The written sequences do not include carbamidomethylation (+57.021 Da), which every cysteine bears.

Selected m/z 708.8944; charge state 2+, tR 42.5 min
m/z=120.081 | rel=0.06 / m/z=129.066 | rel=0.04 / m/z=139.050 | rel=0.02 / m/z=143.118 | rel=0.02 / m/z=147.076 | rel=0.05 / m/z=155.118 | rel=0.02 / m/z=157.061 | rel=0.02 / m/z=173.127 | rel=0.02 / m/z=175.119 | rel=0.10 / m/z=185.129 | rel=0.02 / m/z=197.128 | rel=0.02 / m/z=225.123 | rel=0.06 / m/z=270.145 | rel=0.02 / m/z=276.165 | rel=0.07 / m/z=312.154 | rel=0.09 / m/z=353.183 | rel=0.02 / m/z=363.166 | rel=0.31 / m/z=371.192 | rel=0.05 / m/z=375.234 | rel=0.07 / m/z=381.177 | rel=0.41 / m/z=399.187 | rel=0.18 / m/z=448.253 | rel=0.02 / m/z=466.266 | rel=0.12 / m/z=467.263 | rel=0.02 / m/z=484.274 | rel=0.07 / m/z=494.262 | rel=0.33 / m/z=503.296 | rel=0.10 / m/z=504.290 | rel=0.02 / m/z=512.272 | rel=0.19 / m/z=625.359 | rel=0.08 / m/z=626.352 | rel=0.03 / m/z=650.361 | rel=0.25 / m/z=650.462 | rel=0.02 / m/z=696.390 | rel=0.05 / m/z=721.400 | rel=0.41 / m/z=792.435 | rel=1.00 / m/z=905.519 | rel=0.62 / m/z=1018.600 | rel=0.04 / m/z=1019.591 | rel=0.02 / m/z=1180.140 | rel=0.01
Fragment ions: 175.119 is y1 +R, 276.165 is y2 +T, 375.234 is y3 +V, 503.296 is y4 +Q, 650.361 is y5 +F, 721.400 is y6 +A, 792.435 is y7 +A, 905.519 is y8 +I, 1018.600 is y9 +L, 225.123 is b2 +[-17.0265]-QL, 312.154 is b3 +S, 399.187 is b4 +S, 512.272 is b5 +L, 625.359 is b6 +I, 696.390 is b7 +A, 381.177 is b4-H2O, 494.262 is b5-H2O, 197.128 is a2, 371.192 is a4, 484.274 is a5, 185.129 is internal IA, 120.081 is F immonium
Sequence: [-17.0265]-QLSSLIAAFQVTR (prob. 99%)
Modified residues: cyclisation to pyroglutamate on the N-terminus
Monoisotopic mass: 1415.7773 Da
Intensity explained: 84%
Protein match: Replication factor C subunit 5 (RFC5, P40937)
Protein positions: 321-333
Taxon: Homo sapiens
Observed mass: 1415.774 Da

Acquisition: Sample organism: Homo sapiens. Conditions of this sample: run type: fraction series; strain: Hep3B; material: cells; health: hepatocellular carcinoma; method: Q Exactive, data-dependent LC-MS/MS; fraction: fraction 22. Ions fragmented via HCD.